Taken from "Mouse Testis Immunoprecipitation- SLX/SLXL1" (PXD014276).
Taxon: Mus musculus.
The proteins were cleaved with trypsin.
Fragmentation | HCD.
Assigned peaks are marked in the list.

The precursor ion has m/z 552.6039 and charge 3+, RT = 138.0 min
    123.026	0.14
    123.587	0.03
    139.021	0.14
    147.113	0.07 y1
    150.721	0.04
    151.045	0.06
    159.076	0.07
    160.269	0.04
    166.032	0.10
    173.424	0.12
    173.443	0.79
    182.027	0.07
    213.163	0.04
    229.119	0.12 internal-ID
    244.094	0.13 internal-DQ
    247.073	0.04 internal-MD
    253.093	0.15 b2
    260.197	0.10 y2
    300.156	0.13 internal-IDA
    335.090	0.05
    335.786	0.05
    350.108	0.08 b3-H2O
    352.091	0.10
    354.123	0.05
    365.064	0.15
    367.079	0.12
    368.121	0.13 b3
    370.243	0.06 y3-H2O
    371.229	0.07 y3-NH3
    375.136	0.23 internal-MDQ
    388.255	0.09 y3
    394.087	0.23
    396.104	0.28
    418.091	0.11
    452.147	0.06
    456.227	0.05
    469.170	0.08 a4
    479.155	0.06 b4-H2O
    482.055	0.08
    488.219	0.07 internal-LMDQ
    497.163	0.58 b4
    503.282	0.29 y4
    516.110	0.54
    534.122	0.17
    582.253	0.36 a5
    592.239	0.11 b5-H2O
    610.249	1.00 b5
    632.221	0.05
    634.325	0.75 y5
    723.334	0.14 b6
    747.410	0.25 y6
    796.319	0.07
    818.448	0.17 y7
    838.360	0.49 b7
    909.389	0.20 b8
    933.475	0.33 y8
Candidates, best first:
1. HDDELIDALMDQLK (confidence 99%)
Chemical formula: C70H114N18O26S
Theoretical neutral mass: 1654.7872 Da
Precursor error: +1.6 ppm
Explained intensity: 62%
Cleavages seen: 12 of 13
Protein match: Coiled-coil domain-containing protein 13 (Ccdc13, D3YV10)
Protein's organism: Mus musculus
Precursor neutral mass: 1654.790 Da
Residues the ladder does not order: H1-D2